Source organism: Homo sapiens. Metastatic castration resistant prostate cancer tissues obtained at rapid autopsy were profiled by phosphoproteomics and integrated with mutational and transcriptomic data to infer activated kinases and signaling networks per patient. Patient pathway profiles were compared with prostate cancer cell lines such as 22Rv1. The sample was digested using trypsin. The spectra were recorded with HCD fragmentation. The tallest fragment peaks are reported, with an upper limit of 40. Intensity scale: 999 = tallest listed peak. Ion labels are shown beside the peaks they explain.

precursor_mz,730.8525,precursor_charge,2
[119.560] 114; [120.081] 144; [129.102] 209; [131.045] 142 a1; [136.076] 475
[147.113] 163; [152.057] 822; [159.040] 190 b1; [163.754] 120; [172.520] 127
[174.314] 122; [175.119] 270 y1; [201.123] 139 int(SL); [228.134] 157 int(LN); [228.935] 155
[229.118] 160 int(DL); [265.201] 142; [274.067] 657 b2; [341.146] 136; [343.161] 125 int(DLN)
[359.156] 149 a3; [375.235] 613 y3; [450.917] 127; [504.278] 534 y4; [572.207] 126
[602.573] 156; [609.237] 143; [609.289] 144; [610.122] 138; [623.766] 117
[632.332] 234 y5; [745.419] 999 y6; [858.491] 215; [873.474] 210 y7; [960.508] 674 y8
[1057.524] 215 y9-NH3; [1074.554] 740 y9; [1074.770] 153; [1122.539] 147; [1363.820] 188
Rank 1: [+43.0058]-DDLNSQLQESLR
Est. probability: 99%
Modifications: carbamylation on the N-terminus
Elemental formula: C58H97N19O25
Explained intensity: 59%
Cleavages seen: 10 of 11
Protein: GRIP1-associated protein 1 (GRIPAP1, Q4V328)